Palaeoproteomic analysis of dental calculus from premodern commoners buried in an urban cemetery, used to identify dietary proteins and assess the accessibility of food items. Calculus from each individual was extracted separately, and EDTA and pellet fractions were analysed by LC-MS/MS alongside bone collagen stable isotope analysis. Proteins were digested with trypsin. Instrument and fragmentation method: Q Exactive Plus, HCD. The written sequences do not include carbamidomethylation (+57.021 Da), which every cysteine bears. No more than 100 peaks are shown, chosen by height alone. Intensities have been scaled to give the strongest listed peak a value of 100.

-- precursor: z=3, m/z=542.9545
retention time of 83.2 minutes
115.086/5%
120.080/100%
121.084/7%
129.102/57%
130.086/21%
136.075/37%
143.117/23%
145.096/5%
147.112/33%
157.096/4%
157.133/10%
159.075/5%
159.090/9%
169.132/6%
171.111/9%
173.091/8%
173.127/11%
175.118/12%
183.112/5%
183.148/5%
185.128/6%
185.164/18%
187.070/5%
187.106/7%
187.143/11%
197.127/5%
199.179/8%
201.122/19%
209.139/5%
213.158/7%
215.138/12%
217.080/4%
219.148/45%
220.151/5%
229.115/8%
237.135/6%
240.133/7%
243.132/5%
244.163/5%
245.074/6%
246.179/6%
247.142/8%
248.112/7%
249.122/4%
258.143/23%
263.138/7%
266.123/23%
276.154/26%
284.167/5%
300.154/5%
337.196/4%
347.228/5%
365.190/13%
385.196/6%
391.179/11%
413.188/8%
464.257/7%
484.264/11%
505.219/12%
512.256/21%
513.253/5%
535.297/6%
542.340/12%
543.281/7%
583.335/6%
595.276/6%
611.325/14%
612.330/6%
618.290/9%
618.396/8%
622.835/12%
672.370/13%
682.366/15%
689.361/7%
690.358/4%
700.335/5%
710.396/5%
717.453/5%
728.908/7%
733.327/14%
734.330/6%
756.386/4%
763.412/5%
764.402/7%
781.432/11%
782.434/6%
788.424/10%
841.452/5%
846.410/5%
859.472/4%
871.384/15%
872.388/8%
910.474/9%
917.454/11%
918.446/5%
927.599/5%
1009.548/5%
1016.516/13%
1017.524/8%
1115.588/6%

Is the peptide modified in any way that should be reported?
No reportable modification.

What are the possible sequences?
- VFGAHVVAIDINDEK: 99%

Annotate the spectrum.
imm(F) 120.080 | imm(F) isotope 121.084 | y1-H2O 129.102 | y1-NH3 130.086 | y1 147.112 | a2 219.148 | a2 isotope 220.151 | b2 247.142 | y2-H2O 258.143 | internal-GAH 266.123 | y2 276.154 | internal-AID 300.154 | internal-GAHV 365.190 | y3 391.179 | internal-FGAH 413.188 | a5 484.264 | y4 505.219 | b5 512.256 | a6 583.335 | b6 611.325 | b6 isotope 612.330 | b7 710.396 | y6 733.327 | y6 isotope 734.330 | b8-H2O 763.412 | y14++ 764.402 | b8 781.432 | b8 isotope 782.434 | y7 846.410 | y8 917.454 | b10 1009.548 | y9 1016.516 | y9 isotope 1017.524 | y10 1115.588

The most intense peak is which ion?
The signal at m/z 120.080 is annotated imm(F): the immonium ion of phenylalanine.

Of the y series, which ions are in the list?
y1, y2, y3, y4, y6, y7, y8, y9, y10 and y14.

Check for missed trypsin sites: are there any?
No, none.